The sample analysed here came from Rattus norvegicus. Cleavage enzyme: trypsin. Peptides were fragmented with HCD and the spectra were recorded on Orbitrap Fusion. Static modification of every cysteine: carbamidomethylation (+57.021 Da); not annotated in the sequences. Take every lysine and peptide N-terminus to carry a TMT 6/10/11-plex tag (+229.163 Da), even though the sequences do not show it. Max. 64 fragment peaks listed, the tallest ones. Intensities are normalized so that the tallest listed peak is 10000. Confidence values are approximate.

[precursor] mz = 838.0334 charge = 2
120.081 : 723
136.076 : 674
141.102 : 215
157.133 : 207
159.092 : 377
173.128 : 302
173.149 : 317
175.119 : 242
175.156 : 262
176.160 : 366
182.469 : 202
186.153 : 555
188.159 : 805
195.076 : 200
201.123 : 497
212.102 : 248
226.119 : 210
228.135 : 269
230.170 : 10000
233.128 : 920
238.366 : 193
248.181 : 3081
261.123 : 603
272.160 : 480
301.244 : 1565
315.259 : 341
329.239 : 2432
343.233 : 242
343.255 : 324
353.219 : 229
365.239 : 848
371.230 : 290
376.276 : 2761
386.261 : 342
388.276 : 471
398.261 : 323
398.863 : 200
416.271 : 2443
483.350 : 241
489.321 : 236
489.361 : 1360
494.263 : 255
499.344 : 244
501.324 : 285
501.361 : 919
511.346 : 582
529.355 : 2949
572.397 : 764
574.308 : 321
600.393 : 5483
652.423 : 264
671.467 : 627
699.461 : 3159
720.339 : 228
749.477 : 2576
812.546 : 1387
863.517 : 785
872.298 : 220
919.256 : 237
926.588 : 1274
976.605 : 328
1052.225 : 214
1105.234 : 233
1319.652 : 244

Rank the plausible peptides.
#1 VSLAVLNPYIK [0.99]

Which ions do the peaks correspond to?
376.276 -> y1, 489.361 -> y2, 652.423 -> y3, 749.477 -> y4, 863.517 -> y5, 976.605 -> y6, 329.239 -> b1, 416.271 -> b2, 529.355 -> b3, 600.393 -> b4, 699.461 -> b5, 812.546 -> b6, 926.588 -> b7, 398.261 -> b2-H2O, 511.346 -> b3-H2O, 301.244 -> a1, 388.276 -> a2, 501.361 -> a3, 572.397 -> a4, 671.467 -> a5, 173.128 -> internal-SL-CO, 201.123 -> internal-SL, 212.102 -> internal-NP, 228.135 -> internal-LN, 233.128 -> internal-PY-CO, 261.123 -> internal-PY, 272.160 -> internal-SLA, 371.230 -> internal-SLAV, 136.076 -> immonium Y, 230.170 -> intact tag

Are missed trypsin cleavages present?
There are none.